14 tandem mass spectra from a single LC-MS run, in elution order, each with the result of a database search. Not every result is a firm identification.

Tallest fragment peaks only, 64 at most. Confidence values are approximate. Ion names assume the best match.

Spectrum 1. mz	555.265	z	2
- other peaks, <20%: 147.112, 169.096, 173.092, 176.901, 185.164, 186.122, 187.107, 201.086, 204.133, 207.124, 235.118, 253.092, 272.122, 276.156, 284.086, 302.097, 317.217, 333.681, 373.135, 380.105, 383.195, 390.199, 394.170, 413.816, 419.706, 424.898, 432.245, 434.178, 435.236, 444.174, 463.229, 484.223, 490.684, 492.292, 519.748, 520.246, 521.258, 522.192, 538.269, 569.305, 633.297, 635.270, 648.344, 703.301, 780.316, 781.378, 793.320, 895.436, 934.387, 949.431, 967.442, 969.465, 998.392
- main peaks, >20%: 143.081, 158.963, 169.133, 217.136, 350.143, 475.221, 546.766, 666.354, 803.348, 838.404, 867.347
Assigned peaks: 147.112 = y1 +K, 204.133 = y2 +G, 317.217 = y3 +I, 432.245 = y4 +D, 569.305 = y5 +H, 666.354 = y6 +P, 333.681 = y6(2+), 781.378 = y7 +D, 838.404 = y8 +G, 419.706 = y8(2+), 967.442 = y9 +E, 484.223 = y9(2+), 519.748 = y10(2+) +A, 143.081 = b2 +AA, 272.122 = b3 +E, 444.174 = b5 +GD, 793.320 = b8 +PHD, 186.122 = y2-18, 187.107 = y2-17, 648.344 = y6-18, 949.431 = y9-18, 475.221 = y9-18(2+), 173.092 = int. AE-28, 201.086 = int. AE, 207.124 = int. PH-28, 235.118 = int. PH, 253.092 = int. HD, 284.086 = int. EGD-18, 302.097 = int. EGD, 350.143 = int. DPH, 373.135 = int. AEGD, 463.229 = int. PHDI, 520.246 = int. PHDIG
Rank 1: AAEGDPHDIGK (0.99)
Modified residues: none; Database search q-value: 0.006; Specificity: one end was not made by the enzyme

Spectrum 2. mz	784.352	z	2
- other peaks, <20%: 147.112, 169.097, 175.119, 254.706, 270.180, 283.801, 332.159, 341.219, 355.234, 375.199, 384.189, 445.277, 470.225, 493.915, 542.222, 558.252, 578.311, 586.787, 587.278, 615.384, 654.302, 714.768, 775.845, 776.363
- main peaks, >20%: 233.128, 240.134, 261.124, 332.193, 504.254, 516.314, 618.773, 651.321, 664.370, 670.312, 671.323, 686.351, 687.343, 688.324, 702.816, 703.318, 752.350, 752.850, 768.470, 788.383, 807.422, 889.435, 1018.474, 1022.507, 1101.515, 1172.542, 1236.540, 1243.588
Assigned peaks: 175.119 = y1 +R, 504.254 = y5, 651.321 = y6 +F, 788.383 = y7 +H, 889.435 = y8 +T, 1018.474 = y9 +E, 1236.540 = y11 +AM[+15.9949], 618.773 = y11(2+), 654.302 = y12(2+) +A, 702.816 = y13(2+) +P, 261.124 = b2 +YP, 332.159 = b3 +A, 1101.515 = y10-64, 1172.542 = y11-64, 1243.588 = y12-64, 233.128 = a2, 752.350 = prec-64(2+), 775.845 = prec-17(2+), 240.134 = int. PAA, 703.318 = y13(2+) iso1, 752.850 = prec-64(2+) iso1
Rank 1: YPAAM[+15.9949]ETHFGGSQR (0.99)
Modified residues: oxidation on M5; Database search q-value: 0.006

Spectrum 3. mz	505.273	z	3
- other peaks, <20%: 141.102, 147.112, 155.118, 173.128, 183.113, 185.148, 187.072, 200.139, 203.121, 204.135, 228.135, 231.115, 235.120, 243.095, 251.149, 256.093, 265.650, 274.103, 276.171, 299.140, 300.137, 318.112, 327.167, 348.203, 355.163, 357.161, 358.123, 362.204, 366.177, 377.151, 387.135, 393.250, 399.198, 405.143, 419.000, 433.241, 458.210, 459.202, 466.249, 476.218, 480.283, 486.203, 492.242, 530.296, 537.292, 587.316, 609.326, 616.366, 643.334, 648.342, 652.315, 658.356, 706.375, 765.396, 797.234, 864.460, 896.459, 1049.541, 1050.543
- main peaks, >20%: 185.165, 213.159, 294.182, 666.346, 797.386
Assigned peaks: 147.112 = y1 +K, 204.135 = y2 +G, 362.204 = y4 +GT, 433.241 = y5 +A, 530.296 = y6 +P, 265.650 = y6(2+), 587.316 = y7 +G, 658.356 = y8 +A, 1049.541 = y11 +LMF, 466.249 = y14(3+) +LPH, 228.135 = b2 +NL, 706.375 = b6, 200.139 = a2, 1050.543 = y11 iso1
Rank 1: NLPHLMFAGPAGTGK picked at isotope +3 (0.90)
Modified residues: none

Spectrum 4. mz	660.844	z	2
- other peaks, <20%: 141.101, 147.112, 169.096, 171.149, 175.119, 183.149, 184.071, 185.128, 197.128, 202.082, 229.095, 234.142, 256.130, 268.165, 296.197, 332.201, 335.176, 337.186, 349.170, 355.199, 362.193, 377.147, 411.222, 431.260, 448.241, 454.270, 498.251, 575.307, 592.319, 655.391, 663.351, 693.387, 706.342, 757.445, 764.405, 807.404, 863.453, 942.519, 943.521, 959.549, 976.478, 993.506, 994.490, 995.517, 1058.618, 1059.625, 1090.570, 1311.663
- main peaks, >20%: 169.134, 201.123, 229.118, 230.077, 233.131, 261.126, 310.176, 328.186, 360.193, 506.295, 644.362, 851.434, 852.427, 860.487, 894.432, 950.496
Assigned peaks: 147.112 = y1 +K, 234.142 = y2 +S, 349.170 = y3 +D, 448.241 = y4 +V, 644.362 = y6 +PV, 757.445 = y7 +L, 942.519 = y9 +GQ, 230.077 = b2 +ND, 377.147 = b3 +F, 202.082 = a2, 943.521 = y9 iso1
Rank 1: NDFGQLPVVDSK picked at isotope +2 (0.85); else something else (0.15)
Modified residues: none

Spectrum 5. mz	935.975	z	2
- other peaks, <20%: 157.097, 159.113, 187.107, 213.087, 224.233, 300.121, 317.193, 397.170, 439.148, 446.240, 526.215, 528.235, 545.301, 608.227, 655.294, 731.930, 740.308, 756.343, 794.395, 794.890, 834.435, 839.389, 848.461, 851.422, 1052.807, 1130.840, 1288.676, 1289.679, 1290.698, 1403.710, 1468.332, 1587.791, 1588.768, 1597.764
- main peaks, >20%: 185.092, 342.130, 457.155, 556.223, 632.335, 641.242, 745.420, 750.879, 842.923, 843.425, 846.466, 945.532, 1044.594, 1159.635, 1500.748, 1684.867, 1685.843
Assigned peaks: none made
Rank 1: not identified

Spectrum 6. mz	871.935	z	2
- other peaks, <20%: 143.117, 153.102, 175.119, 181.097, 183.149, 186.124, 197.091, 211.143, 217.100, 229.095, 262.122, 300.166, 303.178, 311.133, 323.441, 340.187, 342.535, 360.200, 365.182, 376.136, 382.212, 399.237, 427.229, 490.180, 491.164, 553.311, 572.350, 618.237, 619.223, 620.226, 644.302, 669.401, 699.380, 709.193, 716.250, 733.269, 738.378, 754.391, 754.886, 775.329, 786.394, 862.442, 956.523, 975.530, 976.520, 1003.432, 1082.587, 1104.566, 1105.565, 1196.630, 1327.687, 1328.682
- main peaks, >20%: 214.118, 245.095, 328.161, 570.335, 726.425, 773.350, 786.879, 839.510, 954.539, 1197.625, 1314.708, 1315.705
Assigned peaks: 175.119 = y1 +R, 303.178 = y2 +Q, 360.200 = y3 +G, 570.335 = y5 +PL, 669.401 = y6 +V, 726.425 = y7 +G, 839.510 = y8 +I, 954.539 = y9 +D, 1082.587 = y10 +Q, 1197.625 = y11 +N[+0.9840], 1328.682 = y12 +M, 786.879 = y14(2+) +PM[+15.9949], 553.311 = y5-17, 153.102 = b2-18, 143.117 = a2, 376.136 = int. PM[+15.9949]M, 491.164 = int. PM[+15.9949]MN[+0.9840], 619.223 = int. PM[+15.9949]MN[+0.9840]Q
Rank 1: GIPM[+15.9949]MN[+0.9840]QDIGVPLGQR (0.90); else GIPMM[+15.9949]N[+0.9840]QDIGVPLGQR (0.05)
Same sequence; the site is what is uncertain.
Modified residues: oxidation on M4 and deamidation on N6; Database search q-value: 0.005

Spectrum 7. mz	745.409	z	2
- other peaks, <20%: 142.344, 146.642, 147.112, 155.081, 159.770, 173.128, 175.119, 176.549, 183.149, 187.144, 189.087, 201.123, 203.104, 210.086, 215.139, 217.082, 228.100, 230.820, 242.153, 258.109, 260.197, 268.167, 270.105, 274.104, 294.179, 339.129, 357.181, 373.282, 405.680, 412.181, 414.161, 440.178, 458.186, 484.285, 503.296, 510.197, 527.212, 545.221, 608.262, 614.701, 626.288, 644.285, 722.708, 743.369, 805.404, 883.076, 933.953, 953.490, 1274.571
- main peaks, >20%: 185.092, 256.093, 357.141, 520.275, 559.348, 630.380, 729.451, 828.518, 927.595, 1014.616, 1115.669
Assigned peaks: 147.112 = y1 +K, 260.197 = y2 +L, 373.282 = y3 +L, 559.348 = y5 +GE, 630.380 = y6 +A, 729.451 = y7 +V, 828.518 = y8 +V, 927.595 = y9 +V, 1014.616 = y10 +S, 1115.669 = y11 +T, 274.104 = b3 +DGT, 256.093 = b3-18, 357.141 = b4-18, 458.186 = b5-18, 545.221 = b6-18, 644.285 = b7-18, 185.092 = int. TT-18, 189.087 = int. TS, 203.104 = int. TT, 258.109 = int. AGE
Rank 1: DGTTTSVVVAGELLK (0.99)
Modified residues: none; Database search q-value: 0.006; Specificity: one end was not made by the enzyme

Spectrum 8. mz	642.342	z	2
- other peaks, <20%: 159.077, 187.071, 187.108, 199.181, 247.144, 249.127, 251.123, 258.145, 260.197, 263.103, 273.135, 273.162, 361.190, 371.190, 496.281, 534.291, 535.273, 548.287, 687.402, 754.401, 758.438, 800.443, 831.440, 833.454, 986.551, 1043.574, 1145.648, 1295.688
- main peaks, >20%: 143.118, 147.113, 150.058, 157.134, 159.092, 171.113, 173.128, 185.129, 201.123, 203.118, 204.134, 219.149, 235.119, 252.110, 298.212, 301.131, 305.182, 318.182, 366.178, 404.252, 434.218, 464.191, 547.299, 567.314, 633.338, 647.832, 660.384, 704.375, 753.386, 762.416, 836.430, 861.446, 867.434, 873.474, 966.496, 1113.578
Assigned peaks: 147.113 = y1 +K, 204.134 = y2 +G, 305.182 = y3 +T, 404.252 = y4 +V, 567.314 = y5 +Y, 753.386 = y6 +W, 867.434 = y7 +N, 434.218 = y7(2+), 966.496 = y8 +V, 1113.578 = y9 +F, 171.113 = b2 +GI, 318.182 = b3 +F, 187.108 = y2-17, 548.287 = y9-18(2+), 143.118 = a2, 633.338 = prec-18(2+), 258.145 = int. VTG, 361.190 = int. FVN, 464.191 = int. NWY, 159.092 = W immonium
Rank 1: GIFVNWYVTGK (0.99)
Modified residues: none; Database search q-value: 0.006

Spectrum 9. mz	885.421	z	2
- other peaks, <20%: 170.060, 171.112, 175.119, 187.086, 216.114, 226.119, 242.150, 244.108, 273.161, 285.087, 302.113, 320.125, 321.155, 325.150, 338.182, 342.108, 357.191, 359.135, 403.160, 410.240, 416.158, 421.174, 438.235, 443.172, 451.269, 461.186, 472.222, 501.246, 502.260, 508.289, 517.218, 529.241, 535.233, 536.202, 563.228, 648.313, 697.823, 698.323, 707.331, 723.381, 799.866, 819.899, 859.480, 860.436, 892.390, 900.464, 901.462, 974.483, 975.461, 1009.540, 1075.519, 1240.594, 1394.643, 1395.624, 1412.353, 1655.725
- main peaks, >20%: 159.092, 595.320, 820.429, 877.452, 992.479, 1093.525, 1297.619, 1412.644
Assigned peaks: 175.119 = y1 +R, 338.182 = y2 +Y, 451.269 = y3 +I, 508.289 = y4 +G, 595.320 = y5 +S, 1412.644 = y13, 799.866 = y14(2+) +W, 171.112 = b2 +IG, 357.191 = b3 +W, 321.155 = y2-17, 707.331 = y6-17, 860.436 = y8-18, 975.461 = y9-18, 1394.643 = y13-18, 1395.624 = y13-17, 697.823 = y13-18(2+), 421.174 = int. GFTD, 159.092 = W immonium, 698.323 = y13-18(2+) iso1
Rank 1: IGWNGFTDGPESGIYR picked at isotope +1 (0.99)
Modified residues: none; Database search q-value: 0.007

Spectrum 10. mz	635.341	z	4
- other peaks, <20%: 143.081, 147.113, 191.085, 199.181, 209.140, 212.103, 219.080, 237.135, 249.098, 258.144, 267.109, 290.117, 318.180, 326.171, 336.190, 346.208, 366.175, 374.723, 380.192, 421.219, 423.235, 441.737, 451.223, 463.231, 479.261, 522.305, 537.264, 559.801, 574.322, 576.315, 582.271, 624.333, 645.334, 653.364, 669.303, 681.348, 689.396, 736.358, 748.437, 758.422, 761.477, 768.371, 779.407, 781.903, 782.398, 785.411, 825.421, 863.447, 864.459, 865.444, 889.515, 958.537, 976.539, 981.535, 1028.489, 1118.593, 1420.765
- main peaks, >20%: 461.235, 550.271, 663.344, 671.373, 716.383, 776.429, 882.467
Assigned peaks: none made
Rank 1: unidentified

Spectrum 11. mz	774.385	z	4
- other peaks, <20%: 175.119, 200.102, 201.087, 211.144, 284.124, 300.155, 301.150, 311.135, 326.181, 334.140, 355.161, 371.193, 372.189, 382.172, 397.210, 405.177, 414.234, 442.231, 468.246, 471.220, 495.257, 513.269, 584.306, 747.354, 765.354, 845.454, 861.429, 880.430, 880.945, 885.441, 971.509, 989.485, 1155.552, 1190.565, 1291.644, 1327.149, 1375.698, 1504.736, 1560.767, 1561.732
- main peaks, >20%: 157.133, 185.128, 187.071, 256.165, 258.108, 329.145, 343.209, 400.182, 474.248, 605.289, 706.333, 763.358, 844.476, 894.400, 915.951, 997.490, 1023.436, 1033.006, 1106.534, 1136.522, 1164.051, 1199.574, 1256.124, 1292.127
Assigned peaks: 175.119 = y1 +R, 343.209 = y3 +PA, 474.248 = y4 +M, 605.289 = y5 +M, 706.333 = y6 +T, 763.358 = y7 +G, 894.400 = y8 +M, 1136.522 = y10 +VE[+14.0157], 880.430 = y16(2+), 915.951 = y17(2+) +A, 997.490 = y18(2+) +Y, 1033.006 = y19(2+) +A, 1106.534 = y20(2+) +F, 1164.051 = y21(2+) +D, 1199.574 = y22(2+) +A, 1256.124 = y23(2+) +I, 1291.644 = y24(2+) +A, 861.429 = y24(3+), 1327.149 = y25(2+) +A, 185.128 = b2 +LA, 256.165 = b3 +A, 442.231 = b5 +GE, 513.269 = b6 +A, 584.306 = b7 +A, 326.181 = y3-17, 765.354 = y14-17(2+), 1155.552 = y21-17(2+), 1190.565 = y22-18(2+), 495.257 = b6-18, 157.133 = a2, 414.234 = a5, 187.071 = int. GE, 200.102 = int. AAG, 201.087 = int. EA, 258.108 = int. AGE, 300.155 = int. IAD, 329.145 = int. AAGE, 334.140 = int. ADF, 371.193 = int. AIAD, 405.177 = int. ADFA
Rank 1: LAAGEAAIADFAYAAK[+14.0157]H[+15.9949]ASVVE[+14.0157]MGTMMPAR (0.85); else LAAGEAAIADFAYAAK[+14.0157]HASVVE[+14.0157]M[+15.9949]GTMMPAR (0.05)
Same sequence; the site is what is uncertain.
Modified residues: methylation on K16, oxidation on H17 and methylation on E22

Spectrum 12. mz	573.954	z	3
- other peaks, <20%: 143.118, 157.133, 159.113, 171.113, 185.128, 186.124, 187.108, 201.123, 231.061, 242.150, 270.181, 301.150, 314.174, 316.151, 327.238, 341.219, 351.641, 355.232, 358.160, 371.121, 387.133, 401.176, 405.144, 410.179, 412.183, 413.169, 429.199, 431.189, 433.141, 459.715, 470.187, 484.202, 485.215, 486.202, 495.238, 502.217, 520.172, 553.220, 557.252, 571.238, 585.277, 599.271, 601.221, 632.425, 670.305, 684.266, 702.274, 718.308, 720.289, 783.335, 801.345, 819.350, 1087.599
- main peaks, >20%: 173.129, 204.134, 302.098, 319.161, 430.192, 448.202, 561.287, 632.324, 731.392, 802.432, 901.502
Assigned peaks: none made
Rank 1: not identified

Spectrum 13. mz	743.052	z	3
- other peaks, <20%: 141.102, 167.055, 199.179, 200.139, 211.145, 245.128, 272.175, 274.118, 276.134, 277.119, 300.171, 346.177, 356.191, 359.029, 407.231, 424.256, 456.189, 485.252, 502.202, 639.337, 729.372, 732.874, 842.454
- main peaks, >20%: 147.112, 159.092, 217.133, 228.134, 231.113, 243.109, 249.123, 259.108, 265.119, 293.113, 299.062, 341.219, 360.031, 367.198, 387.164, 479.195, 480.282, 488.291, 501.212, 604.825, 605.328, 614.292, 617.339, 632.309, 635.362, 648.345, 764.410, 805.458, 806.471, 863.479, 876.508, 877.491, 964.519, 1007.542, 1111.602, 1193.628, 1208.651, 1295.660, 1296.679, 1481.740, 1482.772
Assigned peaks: 147.112 = y1 +K, 367.198 = y3 +GY, 480.282 = y4 +I, 617.339 = y5 +H, 764.410 = y6 +F, 863.479 = y7 +V, 964.519 = y8 +T, 1111.602 = y9 +F, 1208.651 = y10 +P, 604.825 = y10(2+), 1295.660 = y11 +S, 648.345 = y11(2+), 1481.740 = y12 +W, 277.119 = b2 +EF, 632.309 = b5 +QNL, 639.337 = y11-18(2+), 732.874 = y12-17(2+), 259.108 = b2-18, 387.164 = b3-18, 501.212 = b4-18, 502.202 = b4-17, 614.292 = b5-18, 249.123 = a2, 200.139 = int. NL-28, 217.133 = int. PF-28, 228.134 = int. NL, 243.109 = int. QN, 245.128 = int. PF, 272.175 = int. IW-28, 274.118 = int. WS, 276.134 = int. FQ, 300.171 = int. IW, 341.219 = int. NLI, 346.177 = int. PFT, 356.191 = int. QNL, 485.252 = int. TVFH, 729.372 = int. PFTVFH, 159.092 = W immonium, 605.328 = y10(2+) iso1
Rank 1: EFQNLIWSPFTVFHIGYK picked at isotope +1 (0.99)
Modified residues: none; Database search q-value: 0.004

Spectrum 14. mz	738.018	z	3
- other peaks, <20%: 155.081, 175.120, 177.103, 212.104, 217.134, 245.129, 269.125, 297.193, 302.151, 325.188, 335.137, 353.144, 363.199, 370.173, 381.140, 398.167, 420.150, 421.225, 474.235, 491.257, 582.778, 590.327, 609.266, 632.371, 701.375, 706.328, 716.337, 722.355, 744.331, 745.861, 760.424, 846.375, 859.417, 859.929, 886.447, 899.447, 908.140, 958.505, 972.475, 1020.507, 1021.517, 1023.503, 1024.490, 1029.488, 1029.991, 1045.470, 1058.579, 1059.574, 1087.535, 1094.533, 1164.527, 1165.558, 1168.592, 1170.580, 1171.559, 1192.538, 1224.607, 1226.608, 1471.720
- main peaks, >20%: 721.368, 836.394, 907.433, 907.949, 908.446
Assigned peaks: none made
Rank 1: no peptide assigned

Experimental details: Recorded for this sample: organism: Methanomassiliicoccus luminyensis; strain: DSM 25720; material: cells; extract: whole cell extract; time: 10 days growth. Enzymatic digestion was performed using trypsin. Acquired on Q Exactive with HCD.